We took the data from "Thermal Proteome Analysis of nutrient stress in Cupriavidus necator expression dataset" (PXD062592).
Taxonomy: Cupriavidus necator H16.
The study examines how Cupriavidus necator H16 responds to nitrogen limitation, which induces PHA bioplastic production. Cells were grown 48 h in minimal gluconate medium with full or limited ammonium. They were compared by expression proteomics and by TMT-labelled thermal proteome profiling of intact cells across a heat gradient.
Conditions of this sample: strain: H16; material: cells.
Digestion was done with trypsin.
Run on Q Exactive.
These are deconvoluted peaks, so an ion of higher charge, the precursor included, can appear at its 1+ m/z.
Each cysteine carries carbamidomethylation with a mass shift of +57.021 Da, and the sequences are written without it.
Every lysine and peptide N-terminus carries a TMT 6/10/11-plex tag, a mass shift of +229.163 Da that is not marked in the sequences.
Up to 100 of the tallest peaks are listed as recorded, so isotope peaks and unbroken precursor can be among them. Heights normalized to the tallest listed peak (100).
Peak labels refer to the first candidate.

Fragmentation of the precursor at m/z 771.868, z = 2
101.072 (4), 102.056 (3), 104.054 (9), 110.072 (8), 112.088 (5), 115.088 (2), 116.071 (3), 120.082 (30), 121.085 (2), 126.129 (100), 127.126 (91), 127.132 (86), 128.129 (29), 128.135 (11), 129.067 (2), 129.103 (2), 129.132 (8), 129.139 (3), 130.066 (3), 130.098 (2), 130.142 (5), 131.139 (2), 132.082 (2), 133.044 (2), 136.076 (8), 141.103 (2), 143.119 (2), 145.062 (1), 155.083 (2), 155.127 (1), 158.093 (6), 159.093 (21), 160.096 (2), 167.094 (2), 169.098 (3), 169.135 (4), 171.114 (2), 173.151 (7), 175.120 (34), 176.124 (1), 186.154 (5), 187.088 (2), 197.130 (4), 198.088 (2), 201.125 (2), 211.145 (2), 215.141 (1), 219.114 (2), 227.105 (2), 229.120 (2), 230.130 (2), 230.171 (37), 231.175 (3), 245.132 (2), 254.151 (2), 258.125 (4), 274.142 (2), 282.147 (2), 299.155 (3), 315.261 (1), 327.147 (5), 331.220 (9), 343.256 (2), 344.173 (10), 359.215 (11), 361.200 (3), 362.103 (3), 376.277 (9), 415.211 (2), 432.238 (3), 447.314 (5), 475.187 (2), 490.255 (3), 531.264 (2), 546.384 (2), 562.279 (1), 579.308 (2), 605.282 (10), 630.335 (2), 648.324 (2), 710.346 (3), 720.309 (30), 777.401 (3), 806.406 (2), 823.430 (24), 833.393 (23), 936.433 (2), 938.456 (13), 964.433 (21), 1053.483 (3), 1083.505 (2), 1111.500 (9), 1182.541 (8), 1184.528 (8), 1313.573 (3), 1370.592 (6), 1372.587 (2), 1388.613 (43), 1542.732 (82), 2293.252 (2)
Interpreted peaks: 175.12 (y1+), 361.20 (y2+), 432.24 (y3+), 579.31 (y4+), 710.35 (y5+), 823.43 (y6+), 938.46 (y7+), 1053.48 (y8+), 1184.53 (y9+), 359.22 (b1+), 490.26 (b2+), 605.28 (b3+), 720.31 (b4+), 833.39 (b5+), 964.43 (b6+), 1111.50 (b7+), 1182.54 (b8+), 158.09 (y1-NH3+), 344.17 (y2-NH3+), 415.21 (y3-NH3+), 562.28 (y4-NH3+), 806.41 (y6-NH3+), 331.22 (a1+), 1083.51 (a7+), 1542.73 (precursor+), 201.13 (int(DL-CO)), 219.11 (int(FA)), 229.12 (int(DL)), 230.13 (int(AW-CO)), 245.13 (int(LM)), 258.13 (int(AW)), 362.10 (int(MDD)), 475.19 (int(MDDL)), 102.06 (imm(E)), 104.05 (imm(M)), 112.09 (imm(R-NH3)), 120.08 (imm(F)), 159.09 (imm(W)), 230.17 (tag ion), 126.13 (tag reporter), 127.13 (tag reporter), 127.13 (tag reporter), 128.13 (tag reporter), 128.14 (tag reporter), 129.13 (tag reporter), 129.14 (tag reporter), 130.14 (tag reporter), 131.14 (tag reporter), 121.09 (imm(F) isotope), 160.10 (imm(W) isotope), 176.12 (y1+ isotope), 231.18 (tag ion isotope)
Candidates, best first:
1. EMDDLMFAWR (prob. 0.99)
PTMs: only the fixed ones
Elemental formula: C66[13C]4H104N15[15N]O19S2
Calculated monoisotopic mass: 1541.7210 Da
Backbone bonds with an ion: 9 of 9
From protein: Bifunctional purine biosynthesis protein PurH (purH, Q0KEC0)
Position in protein: 408-417
Taxon: Cupriavidus necator